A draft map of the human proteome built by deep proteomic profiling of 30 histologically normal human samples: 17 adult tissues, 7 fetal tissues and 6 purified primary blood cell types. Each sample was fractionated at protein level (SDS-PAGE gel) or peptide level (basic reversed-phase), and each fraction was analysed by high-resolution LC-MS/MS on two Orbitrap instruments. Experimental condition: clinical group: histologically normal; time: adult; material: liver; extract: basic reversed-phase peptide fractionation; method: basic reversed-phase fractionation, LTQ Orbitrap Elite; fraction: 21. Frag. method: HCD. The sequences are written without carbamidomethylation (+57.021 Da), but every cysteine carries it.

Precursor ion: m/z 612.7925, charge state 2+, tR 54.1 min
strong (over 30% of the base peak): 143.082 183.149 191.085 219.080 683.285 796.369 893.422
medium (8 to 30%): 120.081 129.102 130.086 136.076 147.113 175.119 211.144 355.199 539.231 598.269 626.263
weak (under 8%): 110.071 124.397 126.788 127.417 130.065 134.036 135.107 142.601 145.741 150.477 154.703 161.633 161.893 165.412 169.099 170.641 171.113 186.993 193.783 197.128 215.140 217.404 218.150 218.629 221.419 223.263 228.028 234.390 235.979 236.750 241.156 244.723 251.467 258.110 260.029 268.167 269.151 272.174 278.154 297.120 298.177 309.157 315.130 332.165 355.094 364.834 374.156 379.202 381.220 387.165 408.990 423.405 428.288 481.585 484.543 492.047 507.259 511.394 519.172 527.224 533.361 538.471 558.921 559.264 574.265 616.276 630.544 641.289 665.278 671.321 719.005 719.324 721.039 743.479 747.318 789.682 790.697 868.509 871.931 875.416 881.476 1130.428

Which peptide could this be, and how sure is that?
1) SMIPLGSCTMK 0.99

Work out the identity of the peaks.
y1 at 147.113, y2 at 278.154, y3 at 379.202, y4 at 539.231, y5 at 626.263, y6 at 683.285, y7 at 796.369, y8 at 893.422, b2 at 219.080, b3 at 332.165, y1-H2O at 129.102, y1-NH3 at 130.086, y6-H2O at 665.278, y8-H2O at 875.416, a2 at 191.085, LG internal at 171.113, IP-CO internal at 183.149, IP internal at 211.144, PLG internal at 268.167, PLGS internal at 355.199, PLGSCT internal at 616.276

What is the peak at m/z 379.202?
You are looking at y3 at m/z 379.202, which corresponds to the last 3 residues (TMK), charge 1+.